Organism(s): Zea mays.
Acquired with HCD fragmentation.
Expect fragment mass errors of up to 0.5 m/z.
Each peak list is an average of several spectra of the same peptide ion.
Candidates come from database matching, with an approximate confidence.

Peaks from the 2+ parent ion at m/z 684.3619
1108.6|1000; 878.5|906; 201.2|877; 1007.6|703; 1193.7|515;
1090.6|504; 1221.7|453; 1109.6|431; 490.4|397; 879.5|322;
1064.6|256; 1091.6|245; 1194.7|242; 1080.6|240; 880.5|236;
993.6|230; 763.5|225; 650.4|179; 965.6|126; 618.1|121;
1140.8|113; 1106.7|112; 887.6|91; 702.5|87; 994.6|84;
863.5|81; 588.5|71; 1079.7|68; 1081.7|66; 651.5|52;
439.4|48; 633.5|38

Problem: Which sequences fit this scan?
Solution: {"DIPRPSPDETIK": "near certain"}

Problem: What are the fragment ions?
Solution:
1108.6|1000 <b10>; 878.5|906 <b8>; 201.2|877 <a2>; 1007.6|703 <b9>; 1193.7|515 <?>;
1090.6|504 <b10-H2O>; 1221.7|453 <b11>; 1109.6|431 <b10 iso1>; 490.4|397 <y4>; 879.5|322 <b8 iso1>;
1064.6|256 <?>; 1091.6|245 <?>; 1194.7|242 <?>; 1080.6|240 <a10>; 880.5|236 <?>;
993.6|230 <?>; 763.5|225 <b7>; 650.4|179 <?>; 965.6|126 <?>; 618.1|121 <y11-H2O 2+>;
1140.8|113 <?>; 1106.7|112 <?>; 887.6|91 <?>; 702.5|87 <y6>; 994.6|84 <?>;
863.5|81 <?>; 588.5|71 <y5-NH3>; 1079.7|68 <?>; 1081.7|66 <?>; 651.5|52 <?>;
439.4|48 <?>; 633.5|38 <?>